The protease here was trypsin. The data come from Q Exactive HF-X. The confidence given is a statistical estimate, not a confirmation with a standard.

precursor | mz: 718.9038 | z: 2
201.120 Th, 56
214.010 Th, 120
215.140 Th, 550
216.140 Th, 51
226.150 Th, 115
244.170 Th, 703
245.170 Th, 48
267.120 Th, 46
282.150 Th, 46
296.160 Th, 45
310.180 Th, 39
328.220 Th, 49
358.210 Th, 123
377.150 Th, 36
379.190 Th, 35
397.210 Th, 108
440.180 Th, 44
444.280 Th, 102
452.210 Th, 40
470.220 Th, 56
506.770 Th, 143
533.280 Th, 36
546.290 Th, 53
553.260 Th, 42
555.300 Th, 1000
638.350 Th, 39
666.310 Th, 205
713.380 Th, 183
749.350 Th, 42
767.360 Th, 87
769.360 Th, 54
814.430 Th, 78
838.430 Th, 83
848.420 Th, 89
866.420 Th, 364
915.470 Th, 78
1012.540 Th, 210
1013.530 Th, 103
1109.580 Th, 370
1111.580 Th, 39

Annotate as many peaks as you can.
y2 = 244.17, y4 = 444.28, y7 = 713.38, y8 = 814.43, y9 = 915.47, y10 = 1012.54, y10(2+) = 506.77, y11 = 1109.58, y11(2+) = 555.30, b2 = 215.14, b3 = 328.22, y11-18(2+) = 546.29, int(PPT) = 296.16, int(PPTT) = 397.21

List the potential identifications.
{"TLLPPTTPGDTVPK": "firm"}

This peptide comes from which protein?
Mannosyl-oligosaccharide glucosidase (Mogs, O88941), residues 242 to 255.

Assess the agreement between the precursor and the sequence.
Error +0.6 ppm vs. calculated m/z 718.9034.

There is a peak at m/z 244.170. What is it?
The peak at m/z 244.170 belongs to y2, i.e. the last 2 residues (PK), charge 1+.